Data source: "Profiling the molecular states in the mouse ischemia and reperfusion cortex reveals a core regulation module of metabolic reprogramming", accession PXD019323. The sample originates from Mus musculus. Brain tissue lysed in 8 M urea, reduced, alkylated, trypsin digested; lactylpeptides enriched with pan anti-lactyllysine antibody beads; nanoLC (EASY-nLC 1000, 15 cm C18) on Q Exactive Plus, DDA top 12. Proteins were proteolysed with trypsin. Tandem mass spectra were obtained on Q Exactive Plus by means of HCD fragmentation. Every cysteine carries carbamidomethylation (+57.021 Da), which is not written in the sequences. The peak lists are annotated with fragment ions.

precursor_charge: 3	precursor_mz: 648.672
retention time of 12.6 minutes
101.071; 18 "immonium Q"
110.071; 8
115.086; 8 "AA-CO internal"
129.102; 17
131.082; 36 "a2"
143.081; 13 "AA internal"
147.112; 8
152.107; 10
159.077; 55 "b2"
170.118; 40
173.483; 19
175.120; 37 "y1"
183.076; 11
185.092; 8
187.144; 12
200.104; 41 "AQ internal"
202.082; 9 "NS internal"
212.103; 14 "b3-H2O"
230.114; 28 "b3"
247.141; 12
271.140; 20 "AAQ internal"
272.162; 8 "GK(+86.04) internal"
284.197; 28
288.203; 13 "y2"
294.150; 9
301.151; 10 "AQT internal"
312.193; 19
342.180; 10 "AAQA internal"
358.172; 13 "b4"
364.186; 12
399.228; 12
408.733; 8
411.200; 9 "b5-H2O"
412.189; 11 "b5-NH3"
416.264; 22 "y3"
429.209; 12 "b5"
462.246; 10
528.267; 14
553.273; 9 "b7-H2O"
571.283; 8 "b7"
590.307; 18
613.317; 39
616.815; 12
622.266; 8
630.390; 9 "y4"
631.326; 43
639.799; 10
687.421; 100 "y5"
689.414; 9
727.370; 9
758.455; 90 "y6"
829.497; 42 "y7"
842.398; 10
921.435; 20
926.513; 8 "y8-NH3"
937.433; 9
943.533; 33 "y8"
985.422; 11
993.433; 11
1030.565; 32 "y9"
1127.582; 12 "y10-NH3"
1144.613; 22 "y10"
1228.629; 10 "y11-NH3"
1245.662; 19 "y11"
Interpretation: SAAQAAAQTNSNAAGK(+86.04)QLR [probable, 90%]
Modified residues: hydroxyisobutyrylation on K16; Monoisotopic mass: 1942.9821 Da; Explained intensity: 63%; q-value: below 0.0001; Protein: SERPINE1 mRNA-binding protein 1 (Serbp1, Q9CY58); Taxon: Mus musculus; Residues whose order the peaks leave open: S1-A2